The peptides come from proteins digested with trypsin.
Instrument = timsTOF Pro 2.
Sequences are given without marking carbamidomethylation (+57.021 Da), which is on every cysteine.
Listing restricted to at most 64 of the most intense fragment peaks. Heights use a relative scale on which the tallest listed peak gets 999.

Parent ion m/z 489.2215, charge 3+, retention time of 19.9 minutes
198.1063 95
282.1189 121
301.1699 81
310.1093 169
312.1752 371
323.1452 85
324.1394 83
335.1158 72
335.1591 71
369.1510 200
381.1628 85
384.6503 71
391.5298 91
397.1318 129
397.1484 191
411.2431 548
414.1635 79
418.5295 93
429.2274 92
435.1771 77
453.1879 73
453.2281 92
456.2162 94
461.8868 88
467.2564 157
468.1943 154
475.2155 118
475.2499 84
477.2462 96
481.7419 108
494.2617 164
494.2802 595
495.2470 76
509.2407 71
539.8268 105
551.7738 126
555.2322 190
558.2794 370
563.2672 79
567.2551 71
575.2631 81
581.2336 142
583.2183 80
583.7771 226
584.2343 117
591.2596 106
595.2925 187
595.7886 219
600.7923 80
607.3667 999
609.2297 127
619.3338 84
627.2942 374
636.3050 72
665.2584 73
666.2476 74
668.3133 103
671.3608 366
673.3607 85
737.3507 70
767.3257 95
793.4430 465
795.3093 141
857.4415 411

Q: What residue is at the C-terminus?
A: That is arginine (R).

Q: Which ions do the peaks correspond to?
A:
  312.1752 y2
  381.1628 int(GHW)
  397.1318 b4-H2O
  411.2431 y3
  418.5295 y10+++
  429.2274 y6++
  494.2802 y4-CH4SO
  558.2794 y4
  575.2631 y9-NH3++
  583.7771 y9++
  595.2925 y10-CH4SO++
  595.7886 y10-CH4SO++ 13C
  607.3667 y5-CH4SO
  609.2297 b6
  627.2942 y10++
  671.3608 y5
  793.4430 y6-CH4SO
  795.3093 b7
  857.4415 y6

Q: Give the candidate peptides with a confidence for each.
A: [Gln->pyro-Glu]-QTSDGHWLM[Oxidation]VHR - 99%